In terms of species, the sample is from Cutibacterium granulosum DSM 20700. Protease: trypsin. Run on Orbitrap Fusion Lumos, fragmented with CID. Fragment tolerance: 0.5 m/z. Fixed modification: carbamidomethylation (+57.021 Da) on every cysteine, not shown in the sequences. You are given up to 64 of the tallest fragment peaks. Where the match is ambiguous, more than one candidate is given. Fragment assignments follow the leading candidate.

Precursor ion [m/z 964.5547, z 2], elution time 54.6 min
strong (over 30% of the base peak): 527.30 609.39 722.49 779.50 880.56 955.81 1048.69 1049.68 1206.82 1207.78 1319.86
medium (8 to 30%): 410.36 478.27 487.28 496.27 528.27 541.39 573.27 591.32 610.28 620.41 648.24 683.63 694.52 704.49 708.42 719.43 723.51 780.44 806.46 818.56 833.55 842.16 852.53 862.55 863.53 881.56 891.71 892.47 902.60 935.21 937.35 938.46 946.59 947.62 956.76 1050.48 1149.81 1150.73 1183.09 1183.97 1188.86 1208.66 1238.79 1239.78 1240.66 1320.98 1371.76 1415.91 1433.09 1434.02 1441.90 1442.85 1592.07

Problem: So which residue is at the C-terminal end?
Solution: Lysine, K.

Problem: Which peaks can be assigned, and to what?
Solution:
- 487.28: y4
- 852.53: y7 +HLD
- 1048.69: y9 +PV
- 1149.81: y10 +T
- 1206.82: y11 +G
- 1319.86: y12 +L
- 496.27: b5
- 609.39: b6 +L
- 722.49: b7 +L
- 779.50: b8 +G
- 880.56: b9 +T
- 1441.90: b14
- 842.16: b16++ +LQ
- 891.71: b17++ +V
- 1415.91: y13-NH3
- 478.27: b5-H2O
- 591.32: b6-H2O
- 704.49: b7-H2O
- 862.55: b9-H2O
- 694.52: a7
- 955.81: p-H2O++
- 610.28: b6 13C
- 723.51: b7 13C
- 780.44: b8 13C
- 863.53: b9-H2O 13C
- 881.56: b9 13C
- 1049.68: y9 13C
- 1207.78: y11 13C
- 1320.98: y12 13C

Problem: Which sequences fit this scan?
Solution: SHISALLGTPVHLDLQVK
Estimated confidence: 0.99

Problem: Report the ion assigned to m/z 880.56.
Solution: Peak at m/z 880.56, assigned b9: the first 9 residues (SHISALLGT), charge 1+.

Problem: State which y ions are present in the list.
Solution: y4, y7, y9, y10, y11 and y12.

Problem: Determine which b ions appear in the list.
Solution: b5, b6, b7, b8, b9, b14, b16 and b17.